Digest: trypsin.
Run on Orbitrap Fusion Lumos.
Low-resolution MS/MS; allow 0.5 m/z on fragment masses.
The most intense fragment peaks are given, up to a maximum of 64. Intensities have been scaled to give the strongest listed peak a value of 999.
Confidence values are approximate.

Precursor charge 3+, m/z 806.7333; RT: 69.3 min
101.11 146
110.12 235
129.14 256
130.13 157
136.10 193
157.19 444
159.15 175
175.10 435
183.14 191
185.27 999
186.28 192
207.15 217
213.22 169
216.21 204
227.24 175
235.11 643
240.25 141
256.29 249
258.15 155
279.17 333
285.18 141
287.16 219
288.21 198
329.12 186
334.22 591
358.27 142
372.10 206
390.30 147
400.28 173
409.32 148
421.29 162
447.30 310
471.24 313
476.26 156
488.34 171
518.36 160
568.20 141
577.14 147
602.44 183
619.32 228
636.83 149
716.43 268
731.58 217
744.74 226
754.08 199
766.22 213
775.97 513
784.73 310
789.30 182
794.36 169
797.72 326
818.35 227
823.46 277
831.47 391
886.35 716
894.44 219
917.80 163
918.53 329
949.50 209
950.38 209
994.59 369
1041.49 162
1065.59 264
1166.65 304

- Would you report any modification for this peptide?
  Yes, this peptide carries oxidation on M11 and oxidation on M14.

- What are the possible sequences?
  IAASQIPADHM(ox)ILM(ox)AGFTAGNEK (0.99)

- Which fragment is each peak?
  185.27: b2; 157.19: a2; 471.24: b5; 447.30: y4; 823.46: y8; 256.29: b3; 110.12: immonium H; 619.32: y6; 894.44: y9; 766.22: y7; 754.08: b14-H2O++; 602.44: y6-NH3; 1041.49: y10; 518.36: y5; 258.15: y2-H2O; 390.30: y3

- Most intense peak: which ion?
  The m/z 185.27 peak is b2, meaning the first 2 residues (IA), charge 1+.

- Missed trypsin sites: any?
  None.

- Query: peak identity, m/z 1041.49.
  m/z 1041.49 = y10; the last 10 residues (MAGFTAGNEK), charge 1+.